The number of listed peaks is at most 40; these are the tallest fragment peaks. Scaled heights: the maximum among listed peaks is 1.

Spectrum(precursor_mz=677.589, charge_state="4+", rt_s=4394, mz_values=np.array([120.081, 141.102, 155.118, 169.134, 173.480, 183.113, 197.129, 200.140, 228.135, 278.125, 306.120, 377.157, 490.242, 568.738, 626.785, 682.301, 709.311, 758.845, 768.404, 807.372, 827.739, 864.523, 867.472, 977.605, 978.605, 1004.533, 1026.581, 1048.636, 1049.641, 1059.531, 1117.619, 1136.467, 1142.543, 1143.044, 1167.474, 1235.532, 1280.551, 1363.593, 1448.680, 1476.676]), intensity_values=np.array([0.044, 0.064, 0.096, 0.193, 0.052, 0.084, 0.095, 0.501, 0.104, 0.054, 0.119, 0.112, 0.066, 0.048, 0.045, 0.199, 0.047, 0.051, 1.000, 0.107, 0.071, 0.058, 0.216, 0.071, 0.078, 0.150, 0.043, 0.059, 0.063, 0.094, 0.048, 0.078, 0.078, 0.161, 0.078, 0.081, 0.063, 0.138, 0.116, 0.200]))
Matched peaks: 120.08 (immonium F) | 169.13 (PV-28 internal) | 197.13 (PV internal) | 200.14 (a2) | 228.14 (b2) | 682.30 (b11^2) | 768.40 (y6) | 867.47 (y7) | 1004.53 (y8) | 1117.62 (y9) | 1142.54 (y18^2) | 1143.04 (b19^2) | 1363.59 (b11)
First choice: NIPVYEC(+57.02)ERSDVQIHVPTFTFR [0.90]
Modifications: carbamidomethylation on C7 | Monoisotopic mass: 2706.3224 Da | Share of listed intensity explained: 58% | From protein: Interferon-inducible double-stranded RNA-dependent protein kinase activator A (PRKRA, O75569) | Protein's organism: Homo sapiens | Order not shown by the fragments: N1-I2, P3-V4, Y5-D11, V12-Q13, P17-F19, T20-R22

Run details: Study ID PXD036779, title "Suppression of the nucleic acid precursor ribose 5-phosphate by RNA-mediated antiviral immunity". The sample under study is from Homo sapiens. The sample: strain: HEK293 (PKR suppressed); material: cells; time: 48 h after transfection; extract: GFP-Trap pull-down, tryptic digest. Digestion: trypsin. The experiment used Orbitrap Fusion as its mass spectrometer.